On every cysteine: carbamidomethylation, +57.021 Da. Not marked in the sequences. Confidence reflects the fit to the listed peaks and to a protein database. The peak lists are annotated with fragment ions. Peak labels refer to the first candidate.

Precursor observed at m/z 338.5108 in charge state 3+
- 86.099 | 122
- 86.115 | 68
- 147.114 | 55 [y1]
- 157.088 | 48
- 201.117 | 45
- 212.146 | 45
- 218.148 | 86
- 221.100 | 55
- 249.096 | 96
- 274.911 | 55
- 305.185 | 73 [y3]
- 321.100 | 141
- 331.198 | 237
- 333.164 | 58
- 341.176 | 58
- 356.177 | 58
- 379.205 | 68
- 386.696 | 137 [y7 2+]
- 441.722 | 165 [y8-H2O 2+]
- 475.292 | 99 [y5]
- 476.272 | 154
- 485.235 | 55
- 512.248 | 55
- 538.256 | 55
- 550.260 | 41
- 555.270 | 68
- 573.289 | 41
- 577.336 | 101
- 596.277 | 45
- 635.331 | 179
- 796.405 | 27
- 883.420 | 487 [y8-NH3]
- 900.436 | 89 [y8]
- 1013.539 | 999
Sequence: IQHCGLSAK
ID confidence: 0.99
PTMs: only the fixed ones | Error: -1.8 ppm | Explained intensity: 27% | Order taken from the database: H3-C4, G5-L6, S7-A8

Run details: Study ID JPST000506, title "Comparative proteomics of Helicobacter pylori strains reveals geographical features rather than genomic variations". Recorded for this sample: organism: Helicobacter pylori. Peptides were generated by digestion with trypsin.